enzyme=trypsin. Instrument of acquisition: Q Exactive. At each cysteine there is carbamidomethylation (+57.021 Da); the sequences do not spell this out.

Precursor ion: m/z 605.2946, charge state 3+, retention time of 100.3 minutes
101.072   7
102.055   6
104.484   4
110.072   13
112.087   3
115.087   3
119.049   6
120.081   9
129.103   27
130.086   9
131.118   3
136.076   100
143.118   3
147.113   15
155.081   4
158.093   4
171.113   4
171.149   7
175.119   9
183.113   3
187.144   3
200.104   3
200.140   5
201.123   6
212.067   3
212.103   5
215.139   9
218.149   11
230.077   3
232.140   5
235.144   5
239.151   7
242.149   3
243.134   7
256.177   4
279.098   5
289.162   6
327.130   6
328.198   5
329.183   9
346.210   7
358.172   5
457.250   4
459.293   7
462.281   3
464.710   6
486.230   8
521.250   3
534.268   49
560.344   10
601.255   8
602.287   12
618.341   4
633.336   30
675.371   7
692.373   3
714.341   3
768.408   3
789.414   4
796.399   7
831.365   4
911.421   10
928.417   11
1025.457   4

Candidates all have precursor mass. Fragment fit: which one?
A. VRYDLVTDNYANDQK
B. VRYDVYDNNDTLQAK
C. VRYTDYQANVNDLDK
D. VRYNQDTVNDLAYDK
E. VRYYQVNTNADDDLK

B - VRYDVYDNNDTLQAK.

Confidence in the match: 99%
Interpreted peaks: 147.113 y1, 218.149 y2, 346.210 y3, 459.293 y4, 560.344 y5, 675.371 y6, 789.414 y7, 256.177 b2, 534.268 b4, 633.336 b5, 796.399 b6, 911.421 b7, 1025.457 b8, 129.103 y1-H2O, 130.086 y1-NH3, 200.140 y2-H2O, 201.123 y2-NH3, 328.198 y3-H2O, 329.183 y3-NH3, 239.151 b2-NH3, 768.408 a6, 187.144 internal TL-CO, 200.104 internal QA, 215.139 internal TL, 230.077 internal DN, 242.149 internal LQ, 279.098 internal YD, 101.072 imm(Q), 112.087 imm(R-NH3), 136.076 imm(Y)